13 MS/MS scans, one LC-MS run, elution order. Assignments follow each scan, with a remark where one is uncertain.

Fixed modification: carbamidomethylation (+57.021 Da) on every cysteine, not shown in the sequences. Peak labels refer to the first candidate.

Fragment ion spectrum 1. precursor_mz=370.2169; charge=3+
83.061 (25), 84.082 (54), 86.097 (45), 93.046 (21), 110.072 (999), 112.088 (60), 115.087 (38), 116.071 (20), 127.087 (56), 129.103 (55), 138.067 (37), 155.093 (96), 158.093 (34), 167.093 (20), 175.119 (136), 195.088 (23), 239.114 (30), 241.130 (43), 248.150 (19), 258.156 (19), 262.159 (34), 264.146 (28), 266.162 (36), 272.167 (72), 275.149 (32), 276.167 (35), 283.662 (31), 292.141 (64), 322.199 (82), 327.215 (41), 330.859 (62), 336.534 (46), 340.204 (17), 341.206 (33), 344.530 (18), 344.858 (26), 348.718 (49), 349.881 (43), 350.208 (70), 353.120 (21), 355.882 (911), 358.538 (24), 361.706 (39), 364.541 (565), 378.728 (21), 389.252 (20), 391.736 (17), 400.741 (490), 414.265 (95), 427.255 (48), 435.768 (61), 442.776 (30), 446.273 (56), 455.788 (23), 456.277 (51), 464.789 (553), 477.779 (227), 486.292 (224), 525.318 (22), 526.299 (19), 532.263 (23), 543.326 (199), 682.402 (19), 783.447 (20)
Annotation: y1 +R (175.119), y2 +T (276.167), y3 +L (389.252), y4 +G (446.273), y5 +P (543.326), y5^2 (272.167), y7^2 +TR (400.741), y8^2 +K[+43.0058] (486.292), b4^2 (283.662), y1-17 (158.093), y2-18 (258.156), y5-18 (525.318), y5-17 (526.299), y6-17 (682.402), y7-17 (783.447), y7-18^2 (391.736), y8-17^2 (477.779), b2-17 (292.141), b4-17^2 (275.149), p-17^3 (364.541), imm L/I (86.097), imm H (110.072), imm R-17 (112.088)
Best hit: HK[+43.0058]TRPGLTR
Confidence: fair, 80%
Next best: [+43.0058]-HKTRPGLTR, speculative, 10%

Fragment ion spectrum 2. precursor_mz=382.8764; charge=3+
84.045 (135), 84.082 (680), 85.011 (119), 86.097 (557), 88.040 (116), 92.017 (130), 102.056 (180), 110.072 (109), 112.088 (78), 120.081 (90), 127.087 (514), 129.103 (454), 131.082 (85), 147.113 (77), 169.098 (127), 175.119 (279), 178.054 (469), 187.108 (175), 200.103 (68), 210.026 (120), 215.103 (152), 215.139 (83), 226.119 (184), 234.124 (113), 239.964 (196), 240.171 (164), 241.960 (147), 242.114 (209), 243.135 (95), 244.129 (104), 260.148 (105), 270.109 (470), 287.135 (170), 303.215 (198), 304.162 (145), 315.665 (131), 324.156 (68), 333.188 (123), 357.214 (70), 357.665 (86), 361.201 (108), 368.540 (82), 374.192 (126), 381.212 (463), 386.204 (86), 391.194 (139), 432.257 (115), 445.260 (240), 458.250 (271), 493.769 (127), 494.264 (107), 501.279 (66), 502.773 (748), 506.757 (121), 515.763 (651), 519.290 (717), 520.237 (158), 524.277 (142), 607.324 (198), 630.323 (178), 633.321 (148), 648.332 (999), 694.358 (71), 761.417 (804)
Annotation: y1 +K (147.113), y2 +R (303.215), y3 +E (432.257), y4 +S (519.290), y4^2 (260.148), y5 +E (648.332), y6 +L (761.417), y6^2 (381.212), y7^2 +K (445.260), y8^2 +D (502.773), b3 +[+43.0058]-VDK (386.204), y1-18 (129.103), y4-18 (501.279), y5-18 (630.323), y5-18^2 (315.665), y8-18^2 (493.769), y8-17^2 (494.264), int DKL (357.214), imm E-18 (84.045), imm K-17 (84.082), imm L/I (86.097), imm D (88.040), imm E (102.056), imm R-17 (112.088)
Best hit: [+43.0058]-VDKLESERK
Confidence: fair, 65%
Next best: VDK[+43.0058]LESERK, speculative, 25%

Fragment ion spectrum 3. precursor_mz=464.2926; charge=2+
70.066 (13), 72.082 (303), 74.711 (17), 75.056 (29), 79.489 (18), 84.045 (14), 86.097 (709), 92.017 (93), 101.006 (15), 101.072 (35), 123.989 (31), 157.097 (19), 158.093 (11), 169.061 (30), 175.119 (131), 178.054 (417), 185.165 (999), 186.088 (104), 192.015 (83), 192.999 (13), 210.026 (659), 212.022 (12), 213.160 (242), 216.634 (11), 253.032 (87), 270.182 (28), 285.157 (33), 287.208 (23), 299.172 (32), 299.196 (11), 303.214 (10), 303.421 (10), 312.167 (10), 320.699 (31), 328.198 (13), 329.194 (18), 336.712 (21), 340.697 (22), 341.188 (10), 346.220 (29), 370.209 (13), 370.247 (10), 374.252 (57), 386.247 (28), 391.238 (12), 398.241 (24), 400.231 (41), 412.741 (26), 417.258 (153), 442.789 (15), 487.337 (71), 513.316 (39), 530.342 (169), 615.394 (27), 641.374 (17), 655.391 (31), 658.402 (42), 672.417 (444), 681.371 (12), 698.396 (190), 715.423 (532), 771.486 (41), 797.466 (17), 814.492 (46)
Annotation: y1 +R (175.119), y2 +K[+43.0058] (346.220), y3 +A (417.258), y4 +I (530.342), y5 +Q (658.402), y6 +G (715.423), y7 +V (814.492), b2 +LV (213.160), b3 +G (270.182), b4 +Q (398.241), y1-17 (158.093), y2-17 (329.194), y3-17 (400.231), y4-17 (513.316), y5-17 (641.374), y6-17 (698.396), y7-17 (797.466), a2 (185.165), a4 (370.247), int VG (157.097), int GQ (186.088), int VGQ (285.157), int GQI (299.172), int GQIA (370.209), imm V (72.082), imm Q-17 (84.045), imm L/I (86.097), imm Q (101.072)
Best hit: LVGQIAK[+43.0058]R
Confidence: good, 90%

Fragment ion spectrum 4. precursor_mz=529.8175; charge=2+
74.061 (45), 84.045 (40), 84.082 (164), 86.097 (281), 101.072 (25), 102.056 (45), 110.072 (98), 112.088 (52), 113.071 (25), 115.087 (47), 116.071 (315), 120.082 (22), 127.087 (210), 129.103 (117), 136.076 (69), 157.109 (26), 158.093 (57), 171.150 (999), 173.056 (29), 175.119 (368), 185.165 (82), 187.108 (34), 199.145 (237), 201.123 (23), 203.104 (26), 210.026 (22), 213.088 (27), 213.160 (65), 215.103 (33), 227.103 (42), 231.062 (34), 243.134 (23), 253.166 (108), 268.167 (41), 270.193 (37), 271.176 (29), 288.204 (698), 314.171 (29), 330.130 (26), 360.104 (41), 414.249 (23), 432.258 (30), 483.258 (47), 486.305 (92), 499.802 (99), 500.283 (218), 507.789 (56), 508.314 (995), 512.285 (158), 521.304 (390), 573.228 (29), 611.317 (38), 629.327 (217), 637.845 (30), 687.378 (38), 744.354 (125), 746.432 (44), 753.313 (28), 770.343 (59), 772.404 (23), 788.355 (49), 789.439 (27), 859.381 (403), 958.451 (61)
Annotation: -
Best hit: no confident match

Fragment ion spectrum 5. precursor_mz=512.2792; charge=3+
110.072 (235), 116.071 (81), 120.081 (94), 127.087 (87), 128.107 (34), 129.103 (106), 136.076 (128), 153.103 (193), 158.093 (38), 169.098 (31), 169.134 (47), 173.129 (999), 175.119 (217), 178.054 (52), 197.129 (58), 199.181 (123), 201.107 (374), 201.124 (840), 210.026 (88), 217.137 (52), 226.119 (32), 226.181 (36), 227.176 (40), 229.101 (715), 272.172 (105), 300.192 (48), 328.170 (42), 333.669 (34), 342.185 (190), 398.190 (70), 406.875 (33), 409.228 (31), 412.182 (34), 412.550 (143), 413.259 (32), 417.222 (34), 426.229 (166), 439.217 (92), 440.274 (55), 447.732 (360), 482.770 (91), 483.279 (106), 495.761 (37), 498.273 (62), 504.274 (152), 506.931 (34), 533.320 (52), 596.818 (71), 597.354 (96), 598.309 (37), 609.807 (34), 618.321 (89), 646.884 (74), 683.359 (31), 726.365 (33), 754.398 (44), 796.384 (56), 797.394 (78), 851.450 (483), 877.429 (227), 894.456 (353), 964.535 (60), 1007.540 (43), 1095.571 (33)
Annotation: -
Best hit: no reliable match

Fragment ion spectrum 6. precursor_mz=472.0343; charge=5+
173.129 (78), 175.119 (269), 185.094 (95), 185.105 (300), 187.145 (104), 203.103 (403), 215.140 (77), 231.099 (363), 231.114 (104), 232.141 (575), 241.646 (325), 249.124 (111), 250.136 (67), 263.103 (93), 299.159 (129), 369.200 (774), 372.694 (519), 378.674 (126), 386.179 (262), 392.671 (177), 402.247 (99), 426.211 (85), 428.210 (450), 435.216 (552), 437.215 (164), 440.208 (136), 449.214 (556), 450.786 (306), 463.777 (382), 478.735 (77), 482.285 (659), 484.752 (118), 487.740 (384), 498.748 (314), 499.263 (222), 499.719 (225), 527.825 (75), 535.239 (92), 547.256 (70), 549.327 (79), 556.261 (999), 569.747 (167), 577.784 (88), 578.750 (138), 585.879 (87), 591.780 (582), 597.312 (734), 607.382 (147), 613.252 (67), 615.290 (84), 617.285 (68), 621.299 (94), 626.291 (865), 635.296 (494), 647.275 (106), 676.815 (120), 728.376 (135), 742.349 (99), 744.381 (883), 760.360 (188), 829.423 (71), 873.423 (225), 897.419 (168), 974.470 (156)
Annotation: y1 +R (175.119), y2 +G (232.141), y3 +H (369.200), y3^2 (185.105), y4 +L (482.285), y4^2 (241.646), y5 +D (597.312), y5^2 (299.159), y6 +F (744.381), y6^2 (372.694), y7 +E (873.423), y7^2 (437.215), y8 +T (974.470), y8^2 (487.740), b4 (499.263), b4^2 (250.136), b7 +SSS (760.360), b8 +H (897.419), b8^2 (449.214), b9^2 +V (498.748), b10^2 +D (556.261), b11^2 +A (591.780), b12^2 +S (635.296), y7-18^2 (428.210), y8-18^2 (478.735), b8-18^2 (440.208), b10-18^2 (547.256), b12-18^2 (626.291), int LT-28 (187.145), int TE-28 (203.103), int LT (215.140), int TE (231.099), int FD (263.103), int NRN[+0.9840] (386.179)
Best hit: INRN[+0.9840]SSSHVDASLTEFDLHGR
Confidence: tentative, 55%
Next best: IN[+0.9840]RNSSSHVDASLTEFDLHGR, tentative, 40%

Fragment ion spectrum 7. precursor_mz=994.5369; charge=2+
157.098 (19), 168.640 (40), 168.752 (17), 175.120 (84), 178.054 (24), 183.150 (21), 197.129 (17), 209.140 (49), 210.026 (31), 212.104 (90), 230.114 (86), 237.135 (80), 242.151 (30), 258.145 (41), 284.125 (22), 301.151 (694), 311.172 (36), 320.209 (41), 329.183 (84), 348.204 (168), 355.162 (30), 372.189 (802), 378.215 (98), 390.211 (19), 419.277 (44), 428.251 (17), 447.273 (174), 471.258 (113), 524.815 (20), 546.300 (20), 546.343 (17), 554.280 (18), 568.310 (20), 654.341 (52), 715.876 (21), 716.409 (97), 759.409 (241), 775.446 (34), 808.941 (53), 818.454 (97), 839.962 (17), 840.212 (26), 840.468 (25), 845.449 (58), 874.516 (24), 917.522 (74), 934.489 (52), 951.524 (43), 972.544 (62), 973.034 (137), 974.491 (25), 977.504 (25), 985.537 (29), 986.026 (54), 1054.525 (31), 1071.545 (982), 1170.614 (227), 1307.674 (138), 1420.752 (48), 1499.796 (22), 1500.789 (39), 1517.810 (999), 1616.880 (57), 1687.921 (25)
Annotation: y1 +R (175.120), y3 +NT (390.211), y5 +GV (546.300), y7 +GL (716.409), y8 +E (845.449), y9 +E (974.491), y10 +P (1071.545), y11 +V (1170.614), y12 +H (1307.674), y12^2 (654.341), y13 +L (1420.752), y14 +P (1517.810), y14^2 (759.409), y15 +V (1616.880), y15^2 (808.941), y16 +A (1687.921), b2 +[+43.0058]-SV (230.114), b3 +A (301.151), b4 +A (372.189), b5 +V (471.258), b6 +P (568.310), b8 +LH (818.454), b9 +V (917.522), b15 (1499.796), y10-17 (1054.525), y14-17 (1500.789), b2-18 (212.104), p-18^2 (985.537), p-17^2 (986.026), int GV (157.098), int VP (197.129), int HV-28 (209.140), int HV (237.135), int VAA (242.151), int PLH (348.204), int VPLH (447.273)
Best hit: [+43.0058]-SVAAVPLHVPEEGLGVNTR
Confidence: good, 90%

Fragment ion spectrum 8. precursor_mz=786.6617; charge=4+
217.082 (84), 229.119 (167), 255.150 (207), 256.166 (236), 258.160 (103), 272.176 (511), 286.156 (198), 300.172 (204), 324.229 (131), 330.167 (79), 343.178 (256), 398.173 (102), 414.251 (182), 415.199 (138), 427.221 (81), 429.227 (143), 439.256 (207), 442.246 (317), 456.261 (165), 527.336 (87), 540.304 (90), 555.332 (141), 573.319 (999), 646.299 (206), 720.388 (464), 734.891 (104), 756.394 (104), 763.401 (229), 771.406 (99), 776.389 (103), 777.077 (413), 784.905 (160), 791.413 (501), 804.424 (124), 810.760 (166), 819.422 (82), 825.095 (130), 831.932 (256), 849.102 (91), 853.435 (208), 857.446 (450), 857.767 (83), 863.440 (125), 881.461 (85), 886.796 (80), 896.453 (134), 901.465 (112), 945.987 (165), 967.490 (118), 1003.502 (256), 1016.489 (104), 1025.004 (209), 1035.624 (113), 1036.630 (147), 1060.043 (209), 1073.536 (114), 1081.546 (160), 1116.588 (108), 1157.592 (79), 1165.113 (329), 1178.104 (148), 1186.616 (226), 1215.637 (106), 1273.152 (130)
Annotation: -
Best hit: no reliable match

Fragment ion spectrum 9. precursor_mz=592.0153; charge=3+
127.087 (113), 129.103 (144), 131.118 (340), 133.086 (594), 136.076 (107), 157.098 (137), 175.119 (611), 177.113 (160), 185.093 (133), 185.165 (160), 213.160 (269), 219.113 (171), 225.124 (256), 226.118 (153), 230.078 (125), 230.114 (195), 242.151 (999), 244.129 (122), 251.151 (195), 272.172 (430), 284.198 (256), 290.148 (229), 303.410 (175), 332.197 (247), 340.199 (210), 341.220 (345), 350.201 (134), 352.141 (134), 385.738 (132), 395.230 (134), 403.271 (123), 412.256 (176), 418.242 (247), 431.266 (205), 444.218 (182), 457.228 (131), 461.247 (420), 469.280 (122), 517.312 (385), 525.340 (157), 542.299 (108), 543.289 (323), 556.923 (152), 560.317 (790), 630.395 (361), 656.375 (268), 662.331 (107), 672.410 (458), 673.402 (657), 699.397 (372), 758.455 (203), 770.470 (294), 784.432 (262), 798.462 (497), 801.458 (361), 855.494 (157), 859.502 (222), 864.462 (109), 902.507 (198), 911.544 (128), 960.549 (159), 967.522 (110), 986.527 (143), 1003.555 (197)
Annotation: y1 +R (175.119), y2 +D (290.148), y3 +K[+43.0058] (461.247), y4 +V (560.317), y5 +L (673.402), y6 +Q (801.458), y7 +T (902.507), y8 +T (1003.555), b2 +LQ (242.151), b3 +V (341.220), b5 +LA (525.340), b6 +F (672.410), y3-17 (444.218), y4-17 (543.289), y5-17 (656.375), y6-17 (784.432), y8-17 (986.527), b2-17 (225.124), b8-17 (855.494), int VL-28 (185.165), int VL (213.160), int AF (219.113), int TQ (230.114), int VLA (284.198), int LAF (332.197), int QVLA (412.256), int VLAF (431.266)
Best hit: LQVLAFVTTQLVK[+43.0058]DR
Confidence: good, 90%

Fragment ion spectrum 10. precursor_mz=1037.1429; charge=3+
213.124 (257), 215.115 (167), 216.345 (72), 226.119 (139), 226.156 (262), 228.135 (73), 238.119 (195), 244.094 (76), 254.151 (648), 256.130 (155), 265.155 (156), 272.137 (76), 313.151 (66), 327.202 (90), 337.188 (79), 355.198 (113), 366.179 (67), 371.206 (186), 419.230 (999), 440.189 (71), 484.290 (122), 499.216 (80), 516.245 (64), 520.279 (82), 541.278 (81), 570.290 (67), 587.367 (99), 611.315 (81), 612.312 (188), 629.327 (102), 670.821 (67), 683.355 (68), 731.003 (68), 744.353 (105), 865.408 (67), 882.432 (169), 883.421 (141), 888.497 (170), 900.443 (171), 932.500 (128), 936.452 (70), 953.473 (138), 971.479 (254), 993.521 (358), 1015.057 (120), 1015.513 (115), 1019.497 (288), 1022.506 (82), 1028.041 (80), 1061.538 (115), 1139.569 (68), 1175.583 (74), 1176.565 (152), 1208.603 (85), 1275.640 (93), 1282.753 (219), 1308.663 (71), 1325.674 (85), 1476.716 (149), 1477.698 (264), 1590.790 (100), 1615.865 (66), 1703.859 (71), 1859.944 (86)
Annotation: y2 +VF (265.155), y4 +PG (419.230), y5 +T (520.279), b6 (516.245), b7 +L (629.327), b8 +D (744.353), b10 +GV (900.443), b11 +A (971.479), b13 +PA (1139.569), b15 +SV (1325.674), b3-18 (226.119), b4-18 (313.151), b6-17 (499.216), b7-18 (611.315), b10-18 (882.432), b10-17 (883.421), b11-18 (953.473), b14-18 (1208.603), int GVA (228.135), int PAS-18 (238.119), int PGV (254.151), int PAS (256.130), int PASV (355.198), int PASVW (541.278), int PASVWA (612.312)
Best hit: ATASANLDGVAPASVWASSDGQGAQDCTPGVF isolated at M+2
Confidence: good, 85%
Next best: another sequence or form, speculative, 15%

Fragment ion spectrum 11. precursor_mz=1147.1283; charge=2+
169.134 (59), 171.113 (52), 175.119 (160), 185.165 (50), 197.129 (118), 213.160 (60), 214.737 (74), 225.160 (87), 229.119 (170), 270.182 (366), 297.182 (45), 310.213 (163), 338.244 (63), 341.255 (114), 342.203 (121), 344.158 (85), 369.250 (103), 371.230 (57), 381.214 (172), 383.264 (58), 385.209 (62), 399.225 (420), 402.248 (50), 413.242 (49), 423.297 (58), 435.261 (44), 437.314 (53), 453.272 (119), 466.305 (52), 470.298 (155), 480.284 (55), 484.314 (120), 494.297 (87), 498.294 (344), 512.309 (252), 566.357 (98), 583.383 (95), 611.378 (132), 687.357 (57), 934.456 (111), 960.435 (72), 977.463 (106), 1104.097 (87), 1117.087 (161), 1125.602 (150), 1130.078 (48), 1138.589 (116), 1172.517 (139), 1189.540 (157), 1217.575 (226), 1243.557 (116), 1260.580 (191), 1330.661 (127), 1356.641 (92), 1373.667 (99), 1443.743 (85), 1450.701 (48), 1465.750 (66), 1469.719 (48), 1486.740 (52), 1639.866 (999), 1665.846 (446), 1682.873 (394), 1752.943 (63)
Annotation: y1 +R (175.119), y7 (977.463), y9 +PD (1189.540), y10 +A (1260.580), y11 +I (1373.667), y12 +L (1486.740), y14 +PV (1682.873), b3 +VGL (270.182), b4 +V (369.250), b5 +E (498.294), b6 +I (611.378), y7-17 (960.435), y9-17 (1172.517), y10-17 (1243.557), y11-17 (1356.641), y12-17 (1469.719), y14-17 (1665.846), b5-18 (480.284), a4 (341.255), a5 (470.298), a6 (583.383), int IPV (310.213), int LVE (342.203), int GLVE (399.225), int IPVL (423.297)
Best hit: VGLVEIPVLIAPDQK[+43.0058]AWMDR
Confidence: tentative, 60%
Next best: another sequence or form, tentative, 40%

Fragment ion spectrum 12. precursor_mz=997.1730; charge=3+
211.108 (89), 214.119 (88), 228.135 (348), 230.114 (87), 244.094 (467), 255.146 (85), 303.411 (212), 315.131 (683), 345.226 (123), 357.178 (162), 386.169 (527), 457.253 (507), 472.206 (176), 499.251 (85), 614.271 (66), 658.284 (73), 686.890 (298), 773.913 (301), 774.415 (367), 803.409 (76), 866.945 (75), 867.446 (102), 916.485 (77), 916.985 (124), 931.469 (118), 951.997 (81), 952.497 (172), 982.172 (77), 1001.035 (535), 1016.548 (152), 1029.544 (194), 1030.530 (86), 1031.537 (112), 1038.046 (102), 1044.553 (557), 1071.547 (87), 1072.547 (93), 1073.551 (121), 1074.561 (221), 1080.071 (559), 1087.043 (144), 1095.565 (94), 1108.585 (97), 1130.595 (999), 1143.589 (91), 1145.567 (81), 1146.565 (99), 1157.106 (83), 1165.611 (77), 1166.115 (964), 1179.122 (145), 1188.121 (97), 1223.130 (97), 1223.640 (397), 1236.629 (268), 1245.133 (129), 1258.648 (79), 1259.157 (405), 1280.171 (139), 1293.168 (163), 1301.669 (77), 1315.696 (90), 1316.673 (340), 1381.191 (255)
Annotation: y4 (457.253), y12^2 (686.890), y18^2 (1001.035), y19^2 +S (1044.553), y20^2 +A (1080.071), y21^2 +T (1130.595), y22^2 +A (1166.115), y23^2 +W (1259.157), y24^2 +D (1316.673), y25^2 +E (1381.191), b2 +NL (228.135), b3 +E (357.178), b4 +D (472.206), b5 +W (658.284), y2-17 (255.146), y22-18^2 (1157.106), b2-17 (211.108)
Best hit: NLEDWATASPMTAIDRTFVAILDANPR isolated at M+1
Confidence: good, 90%

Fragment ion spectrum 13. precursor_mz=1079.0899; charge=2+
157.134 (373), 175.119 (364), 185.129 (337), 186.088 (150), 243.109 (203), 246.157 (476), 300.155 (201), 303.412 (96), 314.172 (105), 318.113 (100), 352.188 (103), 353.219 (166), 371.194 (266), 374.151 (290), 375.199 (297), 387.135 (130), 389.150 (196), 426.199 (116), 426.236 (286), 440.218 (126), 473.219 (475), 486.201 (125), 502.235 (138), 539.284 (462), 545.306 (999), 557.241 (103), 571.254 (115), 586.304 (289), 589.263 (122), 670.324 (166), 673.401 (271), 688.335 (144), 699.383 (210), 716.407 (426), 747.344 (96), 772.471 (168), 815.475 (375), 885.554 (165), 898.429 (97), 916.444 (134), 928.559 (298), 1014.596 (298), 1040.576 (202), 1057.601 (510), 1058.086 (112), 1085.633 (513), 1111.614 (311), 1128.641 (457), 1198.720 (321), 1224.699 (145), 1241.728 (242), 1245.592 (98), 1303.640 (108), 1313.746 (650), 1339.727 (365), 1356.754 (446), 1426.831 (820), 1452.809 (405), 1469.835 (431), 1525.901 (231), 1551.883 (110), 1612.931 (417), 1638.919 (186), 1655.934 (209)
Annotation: y1 +R (175.119), y2 +A (246.157), y3 +E (375.199), y5 +GL (545.306), y6 +K[+43.0058] (716.407), y7 +V (815.475), y8 +L (928.559), y9 +E (1057.601), y10 +A (1128.641), y11 +L (1241.728), y12 +D (1356.754), y13 +L (1469.835), y15 +SV (1655.934), b2 +AI (185.129), b3 +E (314.172), b4 +G (371.194), b5 +M (502.235), b6 +S (589.263), b7 +V (688.335), b9 +LD (916.444), y6-17 (699.383), y9-17 (1040.576), y10-17 (1111.614), y11-17 (1224.699), y12-17 (1339.727), y13-17 (1452.809), y14-17 (1551.883), y15-17 (1638.919), b6-18 (571.254), b7-18 (670.324), b9-18 (898.429), a2 (157.134), int IEG (300.155), int EGM (318.113)
Best hit: AIEGMSVLDLAELVK[+43.0058]GLEAR
Confidence: good, 90%

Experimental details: This one is from Candidatus Nitrospira inopinata. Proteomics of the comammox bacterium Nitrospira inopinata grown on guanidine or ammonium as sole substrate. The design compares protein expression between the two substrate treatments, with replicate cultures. Cells lysed in urea/thiourea, reduced with DTT, alkylated with iodoacetamide, trypsin digested, desalted on C18 ZipTips; nanoLC-MS on Q Exactive HF, Orbitrap MS 350-1550 m/z at 120,000 resolution. Digestion: trypsin. Acquisition: HCD on Q Exactive HF.